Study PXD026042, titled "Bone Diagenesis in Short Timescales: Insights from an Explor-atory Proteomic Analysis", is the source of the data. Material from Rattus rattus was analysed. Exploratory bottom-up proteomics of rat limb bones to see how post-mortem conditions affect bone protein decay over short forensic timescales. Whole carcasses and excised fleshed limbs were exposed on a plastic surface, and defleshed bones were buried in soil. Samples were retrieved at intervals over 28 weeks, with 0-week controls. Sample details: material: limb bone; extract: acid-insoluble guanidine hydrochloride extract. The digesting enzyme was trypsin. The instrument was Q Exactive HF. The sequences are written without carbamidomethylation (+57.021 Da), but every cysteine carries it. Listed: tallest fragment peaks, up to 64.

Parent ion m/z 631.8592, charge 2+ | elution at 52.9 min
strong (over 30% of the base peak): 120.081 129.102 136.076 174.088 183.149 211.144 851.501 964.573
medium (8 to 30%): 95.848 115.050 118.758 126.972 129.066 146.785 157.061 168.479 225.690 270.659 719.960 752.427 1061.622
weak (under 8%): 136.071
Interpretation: NSPLVSRLTLY, probability 80%
Ions assigned: {"183.149": "internal-PL-CO", "851.501": "y7", "964.573": "y8", "174.088": "a2", "136.076": "Imm-Y", "211.144": "internal-PL", "1061.622": "y9", "752.427": "y6"}